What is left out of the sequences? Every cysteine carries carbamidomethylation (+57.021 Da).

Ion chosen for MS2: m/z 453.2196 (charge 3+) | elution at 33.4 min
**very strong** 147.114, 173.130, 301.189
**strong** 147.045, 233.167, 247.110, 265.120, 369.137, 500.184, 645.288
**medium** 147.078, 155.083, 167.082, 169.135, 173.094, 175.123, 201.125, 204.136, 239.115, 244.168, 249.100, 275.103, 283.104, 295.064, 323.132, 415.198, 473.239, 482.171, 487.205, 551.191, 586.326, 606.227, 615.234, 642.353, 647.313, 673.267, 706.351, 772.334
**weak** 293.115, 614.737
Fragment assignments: 301.189 -> y3, 147.114 -> y1, 473.239 -> y5, 586.326 -> y6, 673.267 -> b6, 204.136 -> y2, 239.115 -> b2, 487.205 -> b4, 772.334 -> b7
What it could be: {"THTM[+15.9949]EGVIGDPGK": "99%"}
Mods: oxidation on M4
Error: +1.9 ppm
Explained intensity: 29%

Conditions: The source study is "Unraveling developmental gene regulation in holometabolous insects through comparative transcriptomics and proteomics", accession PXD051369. Sampled organism(s): Bombyx mori. Sample conditions: material: whole animal; time: egg, freshly laid (white); stage: egg. The digest was prepared with trypsin. The fragmentation method was HCD, and the measurements were made on Orbitrap Exploris 480.